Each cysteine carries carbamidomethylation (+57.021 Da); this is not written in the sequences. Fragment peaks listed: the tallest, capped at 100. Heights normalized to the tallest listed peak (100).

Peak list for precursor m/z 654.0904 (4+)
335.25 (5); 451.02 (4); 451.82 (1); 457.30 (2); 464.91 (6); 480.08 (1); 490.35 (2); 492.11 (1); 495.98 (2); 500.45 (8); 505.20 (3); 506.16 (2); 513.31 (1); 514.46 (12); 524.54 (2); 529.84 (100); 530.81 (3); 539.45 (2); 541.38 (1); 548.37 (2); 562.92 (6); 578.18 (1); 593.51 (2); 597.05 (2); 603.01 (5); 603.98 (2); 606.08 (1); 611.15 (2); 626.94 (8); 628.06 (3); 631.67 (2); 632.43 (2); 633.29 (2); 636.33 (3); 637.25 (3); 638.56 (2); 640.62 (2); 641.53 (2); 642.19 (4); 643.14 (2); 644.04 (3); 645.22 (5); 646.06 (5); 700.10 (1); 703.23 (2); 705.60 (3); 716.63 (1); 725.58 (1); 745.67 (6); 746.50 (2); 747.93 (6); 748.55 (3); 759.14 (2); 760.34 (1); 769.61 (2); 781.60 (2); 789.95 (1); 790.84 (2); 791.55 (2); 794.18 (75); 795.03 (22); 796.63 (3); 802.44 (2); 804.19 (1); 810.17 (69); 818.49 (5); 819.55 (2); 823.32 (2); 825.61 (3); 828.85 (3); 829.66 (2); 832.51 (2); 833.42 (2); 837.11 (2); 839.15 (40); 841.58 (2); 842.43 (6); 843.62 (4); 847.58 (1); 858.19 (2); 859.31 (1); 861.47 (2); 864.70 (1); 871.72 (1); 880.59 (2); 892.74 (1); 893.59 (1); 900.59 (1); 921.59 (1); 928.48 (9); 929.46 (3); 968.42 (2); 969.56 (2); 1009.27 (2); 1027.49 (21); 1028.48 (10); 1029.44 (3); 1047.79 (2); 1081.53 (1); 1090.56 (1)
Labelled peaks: y2 +CR = 335.25 | y12++ = 794.18 | y12+++ = 529.84 | y20+++ = 810.17 | b9 = 928.48 | b10 +V = 1027.49 | b10++ = 514.46 | b13++ +PWV = 705.60 | y21+++ or b15-NH3++ = 839.15 | b9 isotope = 929.46 | b10 isotope = 1028.48
Match: VSGEGTHFLVPWVQRPIIFDCR [confident, 99%]
Modifications: only the fixed ones; Formula: C120H181N33O31S; Theoretical neutral mass: 2612.3322 Da; Precursor error: +0.1 ppm; Intensity explained: 59%; Backbone bonds with an ion: 5 of 21; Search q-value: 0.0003; Order taken from the database: V1-S2, G3-L9, P11-V13, Q14-D20, C21-R22

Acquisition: The sample was sourced from Magallana gigas. Proteins were digested with trypsin. Fragment masses are of low resolution, good to about 0.5 m/z.